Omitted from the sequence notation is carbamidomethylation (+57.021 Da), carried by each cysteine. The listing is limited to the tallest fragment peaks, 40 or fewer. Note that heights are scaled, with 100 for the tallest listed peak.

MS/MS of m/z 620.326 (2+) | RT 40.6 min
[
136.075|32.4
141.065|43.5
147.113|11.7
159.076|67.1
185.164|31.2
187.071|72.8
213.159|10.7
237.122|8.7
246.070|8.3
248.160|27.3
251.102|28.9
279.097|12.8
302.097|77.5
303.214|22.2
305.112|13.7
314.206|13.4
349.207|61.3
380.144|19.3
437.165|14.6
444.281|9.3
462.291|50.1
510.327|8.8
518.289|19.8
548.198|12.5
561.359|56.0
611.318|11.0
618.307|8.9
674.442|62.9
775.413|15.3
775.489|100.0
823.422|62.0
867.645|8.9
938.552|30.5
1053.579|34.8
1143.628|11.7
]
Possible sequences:
1. GEDYTLVLTTK (confidence 99%)
Mods: none; Elemental formula: C55H90N12O20; Bond coverage: 9 of 10; From protein: Lsr2 protein (MSMEG_1060, A0QRB8); Protein positions: 32-42; Neutral mass: 1238.637 Da
Ions assigned: [(136.075, "imm Y"), (147.113, "y1"), (159.076, "a2"), (185.164, "LV-CO internal"), (187.071, "b2"), (213.159, "LV internal"), (248.160, "y2"), (251.102, "DY-CO internal"), (279.097, "DY internal"), (302.097, "b3"), (314.206, "TLV internal"), (349.207, "y3"), (380.144, "DYT internal"), (444.281, "y4-H2O"), (462.291, "y4"), (518.289, "y9-H2O++"), (548.198, "b5-H2O"), (561.359, "y5"), (611.318, "p-H2O++"), (674.442, "y6"), (775.489, "y7"), (938.552, "y8"), (1053.579, "y9")]

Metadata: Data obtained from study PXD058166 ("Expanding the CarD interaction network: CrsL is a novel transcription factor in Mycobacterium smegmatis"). The sample was obtained from Mycolicibacterium smegmatis. Sample conditions: material: cells; genotype: CarD-FLAG; treatment: anhydrotetracycline induction; dose: 1 ng/mL anhydrotetracycline; time: exponential phase (6 h); medium: Middlebrook 7H9 with 0.2% glycerol and 0.05% Tween 80; extract: anti-FLAG immunoprecipitation eluate. The proteins had been digested by trypsin. The mass spectrometer used was Orbitrap Fusion Lumos, with HCD as the fragmentation method.